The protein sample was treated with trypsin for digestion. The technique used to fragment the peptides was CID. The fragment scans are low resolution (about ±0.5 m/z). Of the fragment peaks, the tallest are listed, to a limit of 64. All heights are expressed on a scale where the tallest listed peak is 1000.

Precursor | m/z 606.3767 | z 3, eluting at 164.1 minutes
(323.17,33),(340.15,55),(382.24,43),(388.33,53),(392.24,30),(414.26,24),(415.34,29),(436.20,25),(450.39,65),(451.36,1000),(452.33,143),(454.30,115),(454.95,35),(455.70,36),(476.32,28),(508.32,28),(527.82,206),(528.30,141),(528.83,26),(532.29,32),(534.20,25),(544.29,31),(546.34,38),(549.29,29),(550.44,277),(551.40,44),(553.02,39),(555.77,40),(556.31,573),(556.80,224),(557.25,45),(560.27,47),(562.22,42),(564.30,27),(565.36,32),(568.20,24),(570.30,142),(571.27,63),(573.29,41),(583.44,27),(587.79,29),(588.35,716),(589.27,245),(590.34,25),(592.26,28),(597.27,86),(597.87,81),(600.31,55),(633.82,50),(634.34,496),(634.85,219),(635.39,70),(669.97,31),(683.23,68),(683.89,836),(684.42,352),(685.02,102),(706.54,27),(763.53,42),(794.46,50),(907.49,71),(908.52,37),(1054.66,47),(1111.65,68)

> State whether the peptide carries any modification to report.
Yes, the peptide is modified: a TMTpro tag on the N-terminus and a TMTpro tag on K11.

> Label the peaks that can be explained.
451.36 y1
550.44 y2
706.54 y4
763.53 y5
382.24 y5++
565.36 b2
794.46 b4
907.49 b5
454.30 b5++
1054.66 b6
527.82 b6++
1111.65 b7
556.31 b7++
634.34 b9++
683.89 b10++
597.27 b8-H2O++ or b8-NH3++
452.33 y1 isotope
551.40 y2 isotope
908.52 b5 isotope

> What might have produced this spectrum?
(+304.21)-LFTQIFGVGVK(+304.21)
Assignment confidence: 0.99

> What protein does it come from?
DNA-directed DNA/RNA polymerase mu (POLM, Q9NP87), residues 239 to 249.